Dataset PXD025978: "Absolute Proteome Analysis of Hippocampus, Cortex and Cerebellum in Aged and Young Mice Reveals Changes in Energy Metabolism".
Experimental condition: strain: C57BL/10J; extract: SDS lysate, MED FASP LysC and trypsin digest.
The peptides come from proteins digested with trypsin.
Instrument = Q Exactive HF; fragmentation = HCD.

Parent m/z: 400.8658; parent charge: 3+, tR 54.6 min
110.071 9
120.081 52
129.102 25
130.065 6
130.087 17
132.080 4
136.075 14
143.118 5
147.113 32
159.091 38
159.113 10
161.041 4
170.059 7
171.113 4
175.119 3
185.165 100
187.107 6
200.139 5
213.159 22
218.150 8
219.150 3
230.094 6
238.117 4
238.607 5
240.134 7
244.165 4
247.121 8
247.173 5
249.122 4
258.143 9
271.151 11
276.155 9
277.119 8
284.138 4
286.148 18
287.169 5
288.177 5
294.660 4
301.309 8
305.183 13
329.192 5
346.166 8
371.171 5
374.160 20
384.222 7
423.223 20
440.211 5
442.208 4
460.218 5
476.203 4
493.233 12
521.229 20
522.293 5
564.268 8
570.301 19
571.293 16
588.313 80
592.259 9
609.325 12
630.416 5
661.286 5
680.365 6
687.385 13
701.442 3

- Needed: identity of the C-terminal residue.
  Residue: lysine (K).

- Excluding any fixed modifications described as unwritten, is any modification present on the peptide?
  The answer is no.

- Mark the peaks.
  imm. F: 120.081
y(1)-H2O: 129.102
y(1)-NH3: 130.087
y(1): 147.113
y(2)-H2O: 258.143
b(2): 271.151
y(2): 276.155
a(3): 346.166
b(3): 374.160
y(3): 423.223
a(4): 493.233
b(4): 521.229
y(4): 522.293
a(5): 564.268
b(5): 592.259
y(5): 609.325
b(6)-H2O: 661.286
y(6): 680.365

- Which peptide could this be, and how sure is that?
  RNCFASVFEK [0.99]

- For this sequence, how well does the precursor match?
  Theoretical m/z 400.8659; mass error -0.1 ppm.

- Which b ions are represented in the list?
  b2, b3, b4 and b5.